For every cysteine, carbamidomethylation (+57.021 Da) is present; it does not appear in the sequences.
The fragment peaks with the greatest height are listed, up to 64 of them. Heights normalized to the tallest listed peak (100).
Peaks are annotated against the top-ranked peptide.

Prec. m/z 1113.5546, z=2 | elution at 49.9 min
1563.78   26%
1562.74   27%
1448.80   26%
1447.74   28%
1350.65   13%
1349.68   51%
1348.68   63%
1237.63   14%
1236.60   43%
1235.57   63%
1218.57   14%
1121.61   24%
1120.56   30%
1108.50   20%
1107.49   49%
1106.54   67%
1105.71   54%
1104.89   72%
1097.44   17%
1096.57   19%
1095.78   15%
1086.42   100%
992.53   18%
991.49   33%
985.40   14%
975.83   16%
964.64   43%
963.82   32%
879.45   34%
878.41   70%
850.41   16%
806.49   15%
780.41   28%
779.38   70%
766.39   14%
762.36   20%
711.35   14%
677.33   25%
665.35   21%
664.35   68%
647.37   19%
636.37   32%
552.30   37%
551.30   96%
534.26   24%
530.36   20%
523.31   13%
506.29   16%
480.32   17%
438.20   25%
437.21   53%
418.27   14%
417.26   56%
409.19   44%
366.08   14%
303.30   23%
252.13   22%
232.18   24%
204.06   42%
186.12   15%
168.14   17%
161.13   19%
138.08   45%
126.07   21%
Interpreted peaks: -
Best candidate: unknown
Precursor neutral mass: 2225.095 Da

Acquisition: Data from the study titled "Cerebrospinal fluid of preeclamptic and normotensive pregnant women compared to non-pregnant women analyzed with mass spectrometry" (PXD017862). Species sampled: Homo sapiens. The study asks whether pregnancy-related proteins in cerebrospinal fluid are associated with preeclampsia. CSF collected at spinal anesthesia from preeclamptic women, normotensive pregnant women and non-pregnant women was compared by label-free proteomics. Conditions of this sample: material: cerebrospinal fluid. Digest: trypsin. Instrument = Orbitrap Fusion Lumos; fragmentation = HCD. Fragment m/z values are accurate only to about 0.5.